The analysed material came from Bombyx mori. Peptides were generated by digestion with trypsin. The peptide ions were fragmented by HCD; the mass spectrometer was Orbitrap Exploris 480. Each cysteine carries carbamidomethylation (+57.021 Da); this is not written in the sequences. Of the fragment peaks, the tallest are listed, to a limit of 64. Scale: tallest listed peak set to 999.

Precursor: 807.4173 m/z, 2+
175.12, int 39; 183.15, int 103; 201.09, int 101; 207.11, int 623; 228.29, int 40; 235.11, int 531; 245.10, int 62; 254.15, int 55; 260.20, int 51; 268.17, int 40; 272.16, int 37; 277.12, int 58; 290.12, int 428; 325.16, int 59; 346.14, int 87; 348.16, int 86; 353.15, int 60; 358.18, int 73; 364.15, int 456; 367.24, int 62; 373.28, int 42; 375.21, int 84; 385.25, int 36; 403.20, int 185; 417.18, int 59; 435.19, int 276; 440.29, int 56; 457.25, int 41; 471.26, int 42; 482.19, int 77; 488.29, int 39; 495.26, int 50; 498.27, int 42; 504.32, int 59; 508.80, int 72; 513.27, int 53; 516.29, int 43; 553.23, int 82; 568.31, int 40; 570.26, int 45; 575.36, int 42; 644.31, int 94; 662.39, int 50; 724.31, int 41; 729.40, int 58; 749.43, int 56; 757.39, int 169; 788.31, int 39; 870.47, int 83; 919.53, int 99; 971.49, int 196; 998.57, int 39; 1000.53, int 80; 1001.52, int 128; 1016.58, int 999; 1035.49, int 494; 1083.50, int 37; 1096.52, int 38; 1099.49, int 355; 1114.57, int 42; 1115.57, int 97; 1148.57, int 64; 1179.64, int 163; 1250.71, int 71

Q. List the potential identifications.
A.
1. SFEAYPIGSSAMLLK	99%

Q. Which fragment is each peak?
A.
y2 260.20
y3 373.28
y4 504.32
y5 575.36
y6 662.39
y7 749.43
y9 919.53
y10 1016.58
y10^2 508.80
y11 1179.64
b2 235.11
b3 364.15
b4 435.19
y10-H2O 998.57
b3-H2O 346.14
b4-H2O 417.18
a2 207.11
EA internal 201.09
PIG internal 268.17
FE internal 277.12
SAM internal 290.12
FEA internal 348.16
SAML internal 403.20
PIGSSA internal 513.27
Apparently also in the isolation window: IGITINPEVAFPGQR, charge 2, m/z 806.45; its peaks: y1 175.12, b4 385.25, y4 457.25, y9 1000.53, y10 1114.57